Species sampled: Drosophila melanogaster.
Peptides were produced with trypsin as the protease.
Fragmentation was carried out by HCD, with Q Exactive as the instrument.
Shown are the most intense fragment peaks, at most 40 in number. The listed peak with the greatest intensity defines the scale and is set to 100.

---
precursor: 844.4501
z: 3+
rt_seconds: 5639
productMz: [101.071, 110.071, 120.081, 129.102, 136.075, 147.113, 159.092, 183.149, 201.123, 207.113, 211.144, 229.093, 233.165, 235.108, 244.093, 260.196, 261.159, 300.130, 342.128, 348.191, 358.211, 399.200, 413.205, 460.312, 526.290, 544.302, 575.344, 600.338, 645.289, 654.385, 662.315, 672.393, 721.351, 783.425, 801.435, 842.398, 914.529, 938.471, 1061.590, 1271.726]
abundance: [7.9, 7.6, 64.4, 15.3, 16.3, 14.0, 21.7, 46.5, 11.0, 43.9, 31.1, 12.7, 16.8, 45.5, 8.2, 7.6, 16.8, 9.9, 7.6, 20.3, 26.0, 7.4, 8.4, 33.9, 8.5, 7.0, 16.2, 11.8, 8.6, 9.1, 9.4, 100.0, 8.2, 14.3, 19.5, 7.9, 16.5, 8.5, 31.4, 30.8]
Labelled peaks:
m/z 120.081: imm(F)
m/z 129.102: y1-H2O
m/z 147.113: y1
m/z 183.149: internal PI-CO
m/z 201.123: internal SI
m/z 207.113: a2
m/z 211.144: internal PI
m/z 229.093: internal NN
m/z 233.165: internal FL-CO
m/z 235.108: b2
m/z 244.093: internal NE
m/z 260.196: y2
m/z 261.159: internal FL
m/z 300.130: internal NNA
m/z 342.128: internal EPN(+0.98)
m/z 348.191: b3
m/z 358.211: internal PIF
m/z 399.200: internal VNNA
m/z 413.205: internal PN(+0.98)SL
m/z 460.312: y4
m/z 526.290: internal PN(+0.98)SLL
m/z 575.344: y5
m/z 600.338: internal PIFIE
m/z 645.289: b6-NH3
m/z 654.385: y6-H2O
m/z 662.315: b6
m/z 672.393: y6
m/z 783.425: y7-H2O
m/z 801.435: y7
m/z 1061.590: y9
m/z 1271.726: y11
Likeliest peptide: SFLANESIVNNAPIFIEPN(+0.98)SLLK
Confidence: almost certain
Formula: C116H183N27O36
Precursor mass error: -1.4 ppm
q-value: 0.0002
Organism: Drosophila melanogaster